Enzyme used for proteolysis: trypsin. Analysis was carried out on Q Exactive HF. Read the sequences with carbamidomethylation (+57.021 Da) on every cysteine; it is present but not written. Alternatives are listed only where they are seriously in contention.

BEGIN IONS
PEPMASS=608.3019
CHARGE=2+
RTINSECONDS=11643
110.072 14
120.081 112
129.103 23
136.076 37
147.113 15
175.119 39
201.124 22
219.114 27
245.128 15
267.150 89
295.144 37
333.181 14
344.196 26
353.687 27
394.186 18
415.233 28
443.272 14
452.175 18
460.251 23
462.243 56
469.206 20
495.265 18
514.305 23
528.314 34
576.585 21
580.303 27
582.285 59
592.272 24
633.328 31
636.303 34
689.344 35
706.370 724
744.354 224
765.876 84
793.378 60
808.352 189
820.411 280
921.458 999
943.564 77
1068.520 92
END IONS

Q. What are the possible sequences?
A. FFTNPFWTR (99%)

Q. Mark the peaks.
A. 120.08 is imm. F, 175.12 is y1+, 245.13 is internal PF, 267.15 is a2+, 295.14 is b2+, 353.69 is y5++, 462.24 is y3+, 689.34 is y5-NH3+, 706.37 is y5+, 820.41 is y6+, 921.46 is y7+, 1068.52 is y8+

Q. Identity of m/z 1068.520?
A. The identity of the m/z 1068.520 peak is y8+: the last 8 residues (FTNPFWTR), charge 1+.

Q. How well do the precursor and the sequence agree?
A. The mass error is +1.6 ppm, as the calculated m/z is 608.3009.

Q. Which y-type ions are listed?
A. y1, y3, y5, y6, y7 and y8.

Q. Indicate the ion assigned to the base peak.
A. m/z 921.458 is y7+: the last 7 residues (TNPFWTR), charge 1+.